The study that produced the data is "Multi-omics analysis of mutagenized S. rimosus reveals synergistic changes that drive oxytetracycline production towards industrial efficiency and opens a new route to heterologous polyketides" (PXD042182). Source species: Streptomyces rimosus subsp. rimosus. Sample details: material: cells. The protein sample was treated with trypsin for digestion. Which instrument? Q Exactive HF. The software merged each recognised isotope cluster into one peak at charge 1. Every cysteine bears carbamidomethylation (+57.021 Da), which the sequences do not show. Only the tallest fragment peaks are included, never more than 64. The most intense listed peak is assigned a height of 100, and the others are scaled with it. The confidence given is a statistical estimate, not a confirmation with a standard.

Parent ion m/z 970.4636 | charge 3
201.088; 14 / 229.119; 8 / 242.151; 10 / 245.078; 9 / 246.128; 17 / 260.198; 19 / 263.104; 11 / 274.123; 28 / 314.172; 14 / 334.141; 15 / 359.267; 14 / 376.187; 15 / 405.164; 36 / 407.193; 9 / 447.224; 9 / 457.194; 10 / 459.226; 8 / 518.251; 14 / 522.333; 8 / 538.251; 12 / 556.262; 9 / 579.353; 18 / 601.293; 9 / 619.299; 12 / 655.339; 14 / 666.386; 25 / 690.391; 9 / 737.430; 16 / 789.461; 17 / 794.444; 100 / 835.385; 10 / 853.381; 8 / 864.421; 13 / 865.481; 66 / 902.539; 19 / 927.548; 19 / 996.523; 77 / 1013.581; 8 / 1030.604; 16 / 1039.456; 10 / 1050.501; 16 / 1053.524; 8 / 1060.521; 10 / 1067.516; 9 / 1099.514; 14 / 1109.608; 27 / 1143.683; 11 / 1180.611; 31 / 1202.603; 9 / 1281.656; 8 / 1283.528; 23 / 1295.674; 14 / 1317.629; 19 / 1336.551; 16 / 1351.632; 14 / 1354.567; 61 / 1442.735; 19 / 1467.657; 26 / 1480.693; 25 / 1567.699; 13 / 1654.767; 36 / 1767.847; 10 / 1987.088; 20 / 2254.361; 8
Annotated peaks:
260.20,y2 +LK
359.27,y3 +V
522.33,y4 +Y
579.35,y5 +G
666.39,y6 +S
737.43,y7 +A
794.44,y8 +G
865.48,y9 +A
996.52,y10 +M
1109.61,y11 +I
1295.67,y13 +DA
1442.74,y14 +F
274.12,b2 +CL
405.16,b3 +M
518.25,b4 +L
619.30,b5 +T
1039.46,b9
1283.53,b11 +DE
1354.57,b12 +A
1467.66,b13 +L
601.29,b5-H2O
835.39,b7-H2O
1336.55,b12-H2O
246.13,a2
201.09,internal EA
245.08,internal DE
263.10,internal FD
314.17,internal EAL
334.14,internal FAD
376.19,internal LFD
407.19,internal TSFA
447.22,internal ALFD
Suggested sequence: CLMLTSFADDEALFDAIMAGASGYVLK
ID confidence: 99%
Not ruled out: n/a
Modifications: only the fixed ones; Monoisotopic mass: 2908.3697 Da; Intensity explained: 63%; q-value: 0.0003; Observed mass: 2908.369 Da